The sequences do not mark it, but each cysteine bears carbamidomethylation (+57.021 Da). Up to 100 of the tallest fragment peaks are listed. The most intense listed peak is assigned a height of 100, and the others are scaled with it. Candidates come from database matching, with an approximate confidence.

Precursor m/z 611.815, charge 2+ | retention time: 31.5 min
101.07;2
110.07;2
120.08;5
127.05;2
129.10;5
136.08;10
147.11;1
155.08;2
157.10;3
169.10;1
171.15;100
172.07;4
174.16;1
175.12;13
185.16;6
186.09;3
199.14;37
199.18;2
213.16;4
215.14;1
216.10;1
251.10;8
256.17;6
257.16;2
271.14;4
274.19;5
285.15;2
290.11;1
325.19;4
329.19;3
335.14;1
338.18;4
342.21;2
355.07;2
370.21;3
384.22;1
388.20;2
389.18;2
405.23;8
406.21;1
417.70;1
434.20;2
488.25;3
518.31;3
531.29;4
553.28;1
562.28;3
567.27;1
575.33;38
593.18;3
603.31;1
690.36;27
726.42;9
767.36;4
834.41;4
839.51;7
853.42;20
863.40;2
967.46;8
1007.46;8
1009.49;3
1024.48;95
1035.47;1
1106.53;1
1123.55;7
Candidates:
1. VVGNYDGLMVR: very high, 99%
Modified residues: none | Elemental formula: C53H87N15O16S | Share of listed intensity explained: 79% | Bonds covered: 10 of 10 | Source protein: D-3-phosphoglycerate dehydrogenase (BN1205_091750, B9PNE7) | Protein's organism: Toxoplasma gondii | Observed mass: 1221.615 Da
Fragment annotation: a2 = 171.15; y9 = 1024.48; y5 = 575.33; b2 = 199.14; y6 = 690.36; y7 = 853.42; y1 = 175.12; Y immonium = 136.08; y8 = 967.46; y3 = 405.23; y9-NH3 = 1007.46; y10 = 1123.55; b3 = 256.17; int VG-CO = 129.10; y2 = 274.19; int GN = 172.07; int VGN = 271.14; y10++ = 562.28; y4 = 518.31; int VG = 157.10; b4 = 370.21; y2-NH3 = 257.16; y3-NH3 = 388.20; int VGNY = 434.20; int GNY = 335.14; y10-NH3 = 1106.53; y10-H2O++ = 553.28

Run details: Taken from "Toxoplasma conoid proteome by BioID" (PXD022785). The origin of the sample is Toxoplasma gondii RH. Recorded for this sample: strain: RH Δku80 TATi; material: tachyzoites; treatment: biotin; dose: 150 µM; time: 24 h; medium: ED1 medium in human foreskin fibroblasts; extract: streptavidin pulldown. Protease for the digest: trypsin. Which instrument? Q Exactive.